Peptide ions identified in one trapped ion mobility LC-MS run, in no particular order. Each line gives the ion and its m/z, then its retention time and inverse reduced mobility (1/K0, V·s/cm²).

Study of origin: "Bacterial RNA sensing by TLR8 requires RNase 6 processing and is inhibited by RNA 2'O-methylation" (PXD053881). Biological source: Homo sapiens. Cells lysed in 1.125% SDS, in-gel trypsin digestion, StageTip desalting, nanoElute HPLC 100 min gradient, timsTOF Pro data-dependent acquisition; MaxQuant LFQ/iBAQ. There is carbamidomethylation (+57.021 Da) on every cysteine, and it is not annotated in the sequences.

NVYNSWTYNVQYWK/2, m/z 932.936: 73.7 min, 1/K0 1.112
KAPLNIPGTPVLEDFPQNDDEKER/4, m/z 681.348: 65.9 min, 1/K0 0.919
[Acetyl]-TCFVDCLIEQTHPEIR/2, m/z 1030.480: 81.5 min, 1/K0 1.190
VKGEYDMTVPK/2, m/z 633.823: 20.8 min, 1/K0 0.941
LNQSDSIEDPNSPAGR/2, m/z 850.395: 21.1 min, 1/K0 1.028
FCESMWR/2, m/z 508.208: 37.7 min, 1/K0 0.817
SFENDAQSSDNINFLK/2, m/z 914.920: 60.0 min, 1/K0 1.091
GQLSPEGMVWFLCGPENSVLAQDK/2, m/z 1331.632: 89.8 min, 1/K0 1.353
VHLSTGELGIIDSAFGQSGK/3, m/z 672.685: 73.3 min, 1/K0 0.870
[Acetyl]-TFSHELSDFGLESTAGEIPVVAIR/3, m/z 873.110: 87.8 min, 1/K0 0.981
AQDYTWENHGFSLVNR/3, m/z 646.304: 59.1 min, 1/K0 0.845
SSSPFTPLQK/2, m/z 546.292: 33.0 min, 1/K0 0.870
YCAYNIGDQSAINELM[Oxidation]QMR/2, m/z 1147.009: 76.0 min, 1/K0 1.223
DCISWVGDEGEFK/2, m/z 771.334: 65.9 min, 1/K0 1.011
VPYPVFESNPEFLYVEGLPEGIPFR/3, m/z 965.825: 92.5 min, 1/K0 1.124
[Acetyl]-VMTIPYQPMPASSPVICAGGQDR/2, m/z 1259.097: 84.0 min, 1/K0 1.304
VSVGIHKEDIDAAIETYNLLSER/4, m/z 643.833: 79.5 min, 1/K0 0.808
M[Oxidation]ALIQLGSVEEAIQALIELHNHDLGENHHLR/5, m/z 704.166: 90.5 min, 1/K0 0.930
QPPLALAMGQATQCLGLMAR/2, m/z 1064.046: 86.6 min, 1/K0 1.224
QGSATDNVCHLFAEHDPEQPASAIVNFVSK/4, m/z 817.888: 79.3 min, 1/K0 0.894
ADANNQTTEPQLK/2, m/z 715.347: 12.0 min, 1/K0 0.965
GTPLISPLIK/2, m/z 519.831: 59.6 min, 1/K0 0.867
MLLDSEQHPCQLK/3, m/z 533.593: 31.8 min, 1/K0 0.874
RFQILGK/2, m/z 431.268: 22.9 min, 1/K0 0.788
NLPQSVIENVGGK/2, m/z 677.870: 50.8 min, 1/K0 0.948
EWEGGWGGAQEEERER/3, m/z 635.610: 31.9 min, 1/K0 0.861
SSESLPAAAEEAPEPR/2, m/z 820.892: 34.9 min, 1/K0 1.038
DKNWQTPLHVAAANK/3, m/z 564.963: 30.3 min, 1/K0 0.815
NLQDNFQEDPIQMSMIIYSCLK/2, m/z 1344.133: 91.8 min, 1/K0 1.368
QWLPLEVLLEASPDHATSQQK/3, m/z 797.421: 87.7 min, 1/K0 1.059
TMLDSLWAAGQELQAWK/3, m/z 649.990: 91.9 min, 1/K0 0.926
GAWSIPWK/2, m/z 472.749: 66.0 min, 1/K0 0.785
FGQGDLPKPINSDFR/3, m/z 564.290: 52.9 min, 1/K0 0.786
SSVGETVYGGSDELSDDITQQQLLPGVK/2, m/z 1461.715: 78.5 min, 1/K0 1.391
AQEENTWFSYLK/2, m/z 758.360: 73.2 min, 1/K0 1.028
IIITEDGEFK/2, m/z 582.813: 45.8 min, 1/K0 0.886
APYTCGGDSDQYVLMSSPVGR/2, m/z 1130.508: 62.5 min, 1/K0 1.227
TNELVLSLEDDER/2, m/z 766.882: 63.0 min, 1/K0 1.025
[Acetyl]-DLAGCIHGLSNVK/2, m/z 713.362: 49.0 min, 1/K0 0.994
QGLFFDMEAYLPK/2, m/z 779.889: 89.1 min, 1/K0 1.053
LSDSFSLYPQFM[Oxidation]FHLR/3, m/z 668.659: 82.1 min, 1/K0 0.878
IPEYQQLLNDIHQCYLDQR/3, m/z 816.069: 83.4 min, 1/K0 0.959
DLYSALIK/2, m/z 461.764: 64.7 min, 1/K0 0.792
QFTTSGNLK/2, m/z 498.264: 37.8 min, 1/K0 0.850
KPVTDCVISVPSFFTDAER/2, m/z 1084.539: 76.9 min, 1/K0 1.243
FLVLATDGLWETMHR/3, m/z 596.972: 81.0 min, 1/K0 0.864
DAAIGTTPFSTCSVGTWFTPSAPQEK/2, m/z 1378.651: 85.0 min, 1/K0 1.378
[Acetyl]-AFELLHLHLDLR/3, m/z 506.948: 84.9 min, 1/K0 0.812